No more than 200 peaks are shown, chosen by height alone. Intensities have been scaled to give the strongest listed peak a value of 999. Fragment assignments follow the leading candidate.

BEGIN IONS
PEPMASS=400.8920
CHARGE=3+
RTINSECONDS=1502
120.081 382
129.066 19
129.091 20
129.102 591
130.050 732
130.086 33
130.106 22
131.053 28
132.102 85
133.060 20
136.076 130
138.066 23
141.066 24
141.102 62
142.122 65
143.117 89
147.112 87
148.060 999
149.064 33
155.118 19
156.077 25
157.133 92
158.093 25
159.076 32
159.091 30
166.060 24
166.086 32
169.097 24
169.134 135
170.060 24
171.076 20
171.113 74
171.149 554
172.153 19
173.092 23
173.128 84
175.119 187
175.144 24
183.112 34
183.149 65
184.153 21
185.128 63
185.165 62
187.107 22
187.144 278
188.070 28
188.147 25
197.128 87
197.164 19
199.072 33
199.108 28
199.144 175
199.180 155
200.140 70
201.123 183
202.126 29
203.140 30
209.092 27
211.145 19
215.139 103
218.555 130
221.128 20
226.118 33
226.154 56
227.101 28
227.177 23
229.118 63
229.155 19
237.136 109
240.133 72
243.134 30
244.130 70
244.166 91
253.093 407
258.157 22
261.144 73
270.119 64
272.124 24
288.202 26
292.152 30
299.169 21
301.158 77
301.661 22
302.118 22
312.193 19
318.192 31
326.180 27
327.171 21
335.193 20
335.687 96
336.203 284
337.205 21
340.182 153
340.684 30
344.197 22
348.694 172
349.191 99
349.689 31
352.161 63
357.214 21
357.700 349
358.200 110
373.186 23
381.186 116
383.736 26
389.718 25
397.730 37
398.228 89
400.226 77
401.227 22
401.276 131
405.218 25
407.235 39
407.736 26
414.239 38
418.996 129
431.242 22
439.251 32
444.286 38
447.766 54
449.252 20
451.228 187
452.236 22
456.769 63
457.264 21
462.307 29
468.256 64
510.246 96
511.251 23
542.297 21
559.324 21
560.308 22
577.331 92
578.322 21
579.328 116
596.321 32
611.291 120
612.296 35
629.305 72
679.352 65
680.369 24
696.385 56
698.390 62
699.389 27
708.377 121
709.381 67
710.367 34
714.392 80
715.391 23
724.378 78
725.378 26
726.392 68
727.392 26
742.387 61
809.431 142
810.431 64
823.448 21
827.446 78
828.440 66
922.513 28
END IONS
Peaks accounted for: 148.060: y1 | 261.144: y2 | 199.144: b2 | 336.203: b3 | 451.228: b4 | 226.118: b4++ | 579.328: b5 | 726.392: b6 | 827.446: b7 | 130.050: y1-H2O | 243.134: y2-H2O | 457.264: y4-H2O | 542.297: y9-H2O++ | 318.192: b3-H2O | 708.377: b6-H2O | 809.431: b7-H2O | 405.218: b7-H2O++ | 922.513: b8-H2O | 171.149: a2 | 352.161: int VHD | 381.186: int HDK | 120.081: Imm-F | 131.053: y1-H2O iso1 | 149.064: y1 iso1 | 172.153: a2 iso1 | 337.205: b3 iso1 | 452.236: b4 iso1 | 709.381: b6-H2O iso1 | 727.392: b6 iso1 | 810.431: b7-H2O iso1
First choice: VVHDKFTIIE (0.99)
Mods: none
Formula: C56H89N13O16
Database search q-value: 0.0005
Peptide ends: one end was not made by the enzyme

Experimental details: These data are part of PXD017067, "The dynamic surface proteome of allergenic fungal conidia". Live conidia washed in ammonium bicarbonate, shaved with trypsin for 5 min, filtered and dried; secreted proteins purified by C4 SPE and digested. Nano-RSLC C18 reversed-phase, Q Exactive Plus/HF, positive mode, Top10 DDA with HCD. Proteolysis: trypsin.